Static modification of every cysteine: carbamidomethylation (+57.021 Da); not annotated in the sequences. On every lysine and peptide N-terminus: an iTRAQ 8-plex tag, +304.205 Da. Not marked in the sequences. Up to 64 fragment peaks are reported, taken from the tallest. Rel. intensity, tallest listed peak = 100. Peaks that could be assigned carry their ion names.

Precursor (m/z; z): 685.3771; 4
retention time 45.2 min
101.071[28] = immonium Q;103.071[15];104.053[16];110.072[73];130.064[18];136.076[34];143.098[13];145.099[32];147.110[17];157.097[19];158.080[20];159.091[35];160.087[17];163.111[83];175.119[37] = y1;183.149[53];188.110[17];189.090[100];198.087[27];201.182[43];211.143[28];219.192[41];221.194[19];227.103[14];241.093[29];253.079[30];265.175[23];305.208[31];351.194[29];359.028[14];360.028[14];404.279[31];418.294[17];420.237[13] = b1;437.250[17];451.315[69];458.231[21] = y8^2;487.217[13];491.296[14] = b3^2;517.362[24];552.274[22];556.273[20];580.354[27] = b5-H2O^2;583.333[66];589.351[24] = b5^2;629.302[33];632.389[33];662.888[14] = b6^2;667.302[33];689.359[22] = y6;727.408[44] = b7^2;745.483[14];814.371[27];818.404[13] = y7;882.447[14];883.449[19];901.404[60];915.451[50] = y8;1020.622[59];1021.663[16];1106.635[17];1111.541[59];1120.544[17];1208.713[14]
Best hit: DKEPVFEVTGLPESVEQAR
Confidence in the match: probable, 90%
Alternative assignments: n/a
Molecular formula: C107[13C]14H196N30[15N]2O39; Calculated monoisotopic mass: 2737.4748 Da; Explained intensity: 16%; Cleavages seen: 9 of 18; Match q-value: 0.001; Protein: RNA-binding protein MEX3B (C7M84_000024, A0A3R7MFK3); Location: 124-142; Observed mass: 2737.479 Da

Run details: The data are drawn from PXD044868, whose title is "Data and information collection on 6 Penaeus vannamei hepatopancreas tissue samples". The sample was obtained from Penaeus vannamei. Recorded for this sample: material: hepatopancreas; treatment: white spot syndrome virus infection; time: 12 h post infection. Proteolysis was carried out with trypsin. Instrument used: Q Exactive HF.